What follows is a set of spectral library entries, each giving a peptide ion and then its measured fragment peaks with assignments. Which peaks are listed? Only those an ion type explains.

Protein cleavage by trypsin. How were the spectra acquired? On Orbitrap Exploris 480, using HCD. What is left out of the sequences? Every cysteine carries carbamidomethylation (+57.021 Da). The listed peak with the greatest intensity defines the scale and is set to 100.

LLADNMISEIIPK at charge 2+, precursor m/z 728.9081
Mz 129.102 Int 30 y1-H2O
Mz 147.113 Int 24 y1
Mz 199.180 Int 100 a2
Mz 227.175 Int 55 b2
Mz 244.165 Int 81 y2
Mz 510.259 Int 26 b5-NH3
Mz 799.492 Int 23 y7
Mz 930.531 Int 22 y8
Mz 1230.637 Int 47 y11
Match probability: 99%